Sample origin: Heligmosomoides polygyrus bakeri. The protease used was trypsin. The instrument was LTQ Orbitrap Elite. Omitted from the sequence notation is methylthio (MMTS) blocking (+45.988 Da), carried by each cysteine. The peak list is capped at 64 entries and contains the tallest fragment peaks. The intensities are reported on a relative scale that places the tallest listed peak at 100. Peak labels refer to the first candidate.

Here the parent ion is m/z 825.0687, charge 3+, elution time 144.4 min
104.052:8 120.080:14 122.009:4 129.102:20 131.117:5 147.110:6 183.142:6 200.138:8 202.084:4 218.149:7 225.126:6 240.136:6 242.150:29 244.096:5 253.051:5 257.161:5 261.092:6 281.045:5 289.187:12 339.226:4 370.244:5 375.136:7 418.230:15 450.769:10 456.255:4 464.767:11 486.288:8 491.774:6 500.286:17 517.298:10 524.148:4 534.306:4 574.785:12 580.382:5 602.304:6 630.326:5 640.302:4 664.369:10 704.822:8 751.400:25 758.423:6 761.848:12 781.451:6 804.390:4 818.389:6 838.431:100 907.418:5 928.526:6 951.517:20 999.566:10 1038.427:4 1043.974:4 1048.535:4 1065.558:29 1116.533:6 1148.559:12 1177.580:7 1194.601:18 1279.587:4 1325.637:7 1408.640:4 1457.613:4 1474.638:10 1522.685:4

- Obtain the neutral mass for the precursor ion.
  2472.184 Da, obtained as 3 × (m/z − 1.00728).

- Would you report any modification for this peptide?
  No reportable modification.

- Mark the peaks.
  218.149 = y2 +AK, 289.187 = y3 +A, 418.230 = y4 +E, 517.298 = y5 +V, 664.369 = y6 +F, 751.400 = y7 +S, 838.431 = y8 +S, 951.517 = y9 +I, 1065.558 = y10 +N, 1194.601 = y11 +E, 1325.637 = y12 +M, 1474.638 = y13 +C, 1116.533 = y20²⁺, 242.150 = b2 +IQ, 370.244 = b3 +K, 580.382 = b5 +PI, 781.451 = b7 +SN, 928.526 = b8 +F, 464.767 = b8²⁺, 999.566 = b9 +A, 500.286 = b9²⁺, 1148.559 = b10 +C, 574.785 = b10²⁺, 1279.587 = b11 +M, 640.302 = b11²⁺, 1408.640 = b12 +E, 704.822 = b12²⁺, 1522.685 = b13 +N, 761.848 = b13²⁺, 818.389 = b14²⁺ +I, 129.102 = y1-H2O, 200.138 = y2-H2O, 1048.535 = y10-NH3, 1177.580 = y11-NH3, 1457.613 = y13-NH3, 1043.974 = y19-NH3²⁺, 225.126 = b2-NH3, 456.255 = b8-NH3²⁺, 491.774 = b9-NH3²⁺, 202.084 = internal SN, 253.051 = internal CM-CO, 257.161 = internal QK, 261.092 = internal ME, 281.045 = internal CM, 375.136 = internal MEN, 630.326 = internal PISNFA, 104.052 = imm. M, 120.080 = imm. F

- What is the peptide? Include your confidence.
  IQKPISNFACMENISSFVEAAK
Reliability: confident

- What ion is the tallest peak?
  The ion y8 gives the peak at m/z 838.431; it corresponds to the last 8 residues (SSFVEAAK), charge 1+.

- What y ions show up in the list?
  y2, y3, y4, y5, y6, y7, y8, y9, y10, y11, y12, y13 and y20.

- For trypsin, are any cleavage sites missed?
  No.

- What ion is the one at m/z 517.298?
  Assignment for m/z 517.298: y5, i.e. the last 5 residues (VEAAK), charge 1+.